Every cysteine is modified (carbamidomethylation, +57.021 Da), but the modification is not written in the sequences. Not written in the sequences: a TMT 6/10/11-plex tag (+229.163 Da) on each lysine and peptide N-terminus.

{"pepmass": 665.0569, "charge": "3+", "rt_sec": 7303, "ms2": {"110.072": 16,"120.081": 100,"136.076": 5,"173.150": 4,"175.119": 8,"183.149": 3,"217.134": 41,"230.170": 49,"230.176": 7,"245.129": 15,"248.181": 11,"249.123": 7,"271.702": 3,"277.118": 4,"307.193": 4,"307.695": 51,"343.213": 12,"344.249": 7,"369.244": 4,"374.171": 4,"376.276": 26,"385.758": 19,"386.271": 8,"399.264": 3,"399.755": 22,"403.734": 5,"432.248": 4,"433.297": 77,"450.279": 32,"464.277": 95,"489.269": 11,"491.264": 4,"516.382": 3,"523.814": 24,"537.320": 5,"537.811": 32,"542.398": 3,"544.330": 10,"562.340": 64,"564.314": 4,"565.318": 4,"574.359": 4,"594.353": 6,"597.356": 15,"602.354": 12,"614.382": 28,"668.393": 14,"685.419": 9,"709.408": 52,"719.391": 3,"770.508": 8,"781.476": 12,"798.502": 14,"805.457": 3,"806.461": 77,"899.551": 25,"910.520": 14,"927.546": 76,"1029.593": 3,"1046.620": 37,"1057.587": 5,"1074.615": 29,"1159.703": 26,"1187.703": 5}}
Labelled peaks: 376.276 y1 | 433.297 y2 | 562.340 y3 | 709.408 y4 | 806.461 y5 | 403.734 y5^2 | 386.271 b1 | 614.382 b3 | 307.695 b3^2 | 685.419 b4 | 343.213 b4^2 | 798.502 b5 | 399.755 b5^2 | 927.546 b6 | 464.277 b6^2 | 1074.615 b7 | 537.811 b7^2 | 1187.703 b8 | 594.353 b8^2 | 544.330 y3-H2O | 597.356 b3-NH3 | 668.393 b4-NH3 | 781.476 b5-NH3 | 910.520 b6-NH3 | 1057.587 b7-NH3 | 770.508 a5 | 899.551 a6 | 1046.620 a7 | 1159.703 a8 | 217.134 int(PF-CO) | 245.129 int(PF) | 249.123 int(EF-CO) | 277.118 int(EF) | 374.171 int(PFE) | 120.081 F immonium | 230.170 tag ion
Proposed peptide: RIDALEFLPFEGK - 99%
Modifications: only the fixed ones
Elemental formula: C88[13C]8H151N19[15N]2O24
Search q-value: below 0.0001
Source protein: tRNA (guanine(10)-N(2))-methyltransferase TRMT11 (TRMT11, Q7Z4G4)
Protein positions: 127-139
Species: Homo sapiens
Measured neutral mass: 1992.149 Da

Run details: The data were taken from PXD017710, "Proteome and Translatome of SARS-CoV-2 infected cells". organism=Homo sapiens. The sample: run type: fraction series; material: cells; fraction: 6. Protein cleavage by trypsin. Instrument: Q Exactive HF, HCD.